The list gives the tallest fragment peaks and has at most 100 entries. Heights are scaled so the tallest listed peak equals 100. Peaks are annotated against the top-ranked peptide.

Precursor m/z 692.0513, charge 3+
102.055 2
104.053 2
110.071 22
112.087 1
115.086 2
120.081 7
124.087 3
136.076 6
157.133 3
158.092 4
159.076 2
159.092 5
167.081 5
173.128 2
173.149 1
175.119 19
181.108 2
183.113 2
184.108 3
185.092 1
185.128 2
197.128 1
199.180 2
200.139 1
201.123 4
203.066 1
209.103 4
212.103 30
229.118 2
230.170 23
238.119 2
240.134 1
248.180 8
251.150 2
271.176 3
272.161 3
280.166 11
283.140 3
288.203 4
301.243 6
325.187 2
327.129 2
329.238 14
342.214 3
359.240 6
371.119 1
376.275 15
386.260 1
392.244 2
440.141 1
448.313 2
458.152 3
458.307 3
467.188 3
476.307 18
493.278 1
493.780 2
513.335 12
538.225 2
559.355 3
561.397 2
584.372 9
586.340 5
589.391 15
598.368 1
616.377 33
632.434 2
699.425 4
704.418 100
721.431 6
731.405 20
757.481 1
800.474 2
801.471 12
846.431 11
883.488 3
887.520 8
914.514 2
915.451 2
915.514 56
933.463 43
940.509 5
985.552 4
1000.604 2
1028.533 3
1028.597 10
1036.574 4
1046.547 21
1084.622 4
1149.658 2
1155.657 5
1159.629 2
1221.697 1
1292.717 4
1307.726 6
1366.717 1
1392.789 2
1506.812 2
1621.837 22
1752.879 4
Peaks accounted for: 175.119 = y(1) +R | 288.203 = y(2) +L | 359.240 = y(3) +A | 458.307 = y(4) +V | 559.355 = y(5) +T | 616.377 = y(6) +G | 731.405 = y(7) +D | 846.431 = y(8) +D | 933.463 = y(9) +S | 1046.547 = y(10) +L | 1159.629 = y(11) +I | 329.238 = b(1) +[+229.1629]-V | 476.307 = b(2) +F | 589.391 = b(3) +L | 704.418 = b(4) +D | 801.471 = b(5) +P | 915.514 = b(6) +N | 1028.597 = b(7) +I | 158.092 = y(1)-NH3 | 271.176 = y(2)-NH3 | 342.214 = y(3)-NH3 | 598.368 = y(6)-H2O | 915.451 = y(9)-H2O | 1028.533 = y(10)-H2O | 301.243 = a(1) | 448.313 = a(2) | 561.397 = a(3) | 887.520 = a(6) | 1000.604 = a(7) | 157.133 = AL-CO internal | 159.076 = GT internal | 173.128 = LS-CO internal | 183.113 = LS-H2O internal | 184.108 = PN-CO internal | 185.128 = AL internal | 201.123 = LS internal | 203.066 = SD internal | 212.103 = PN internal | 229.118 = LD internal | 272.161 = TVA internal | 325.187 = PNI internal | 327.129 = DPN internal | 112.087 = imm. R-NH3 | 120.081 = imm. F | 230.170 = tag ion
Candidates, best first:
1. [+229.1629]-VFLDPNILSDDGTVALR - very strong
Modifications: a TMT 6/10/11-plex tag on the N-terminus; Calculated monoisotopic mass: 2073.1309 Da; Explained intensity: 69%; Protein: Prolyl endopeptidase (PREP, P48147); Species: Homo sapiens; Neutral mass: 2073.132 Da

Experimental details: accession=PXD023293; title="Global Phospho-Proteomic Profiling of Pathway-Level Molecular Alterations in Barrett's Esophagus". The biological material was derived from Homo sapiens. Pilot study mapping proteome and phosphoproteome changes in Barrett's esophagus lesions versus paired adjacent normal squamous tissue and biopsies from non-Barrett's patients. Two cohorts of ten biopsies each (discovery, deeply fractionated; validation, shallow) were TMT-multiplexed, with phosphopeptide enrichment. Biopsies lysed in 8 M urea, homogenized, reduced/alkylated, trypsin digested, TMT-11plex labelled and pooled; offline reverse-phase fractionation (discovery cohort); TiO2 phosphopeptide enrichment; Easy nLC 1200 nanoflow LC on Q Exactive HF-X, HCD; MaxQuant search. Conditions of this sample: material: esophageal biopsy; multiplexed: Barrett's esophagus, paired adjacent normal and non-Barrett's control biopsies. The digesting enzyme was trypsin. Instrument used: Q Exactive HF-X. Fragment m/z values are singly charged equivalents where a charge could be assigned, and as recorded otherwise.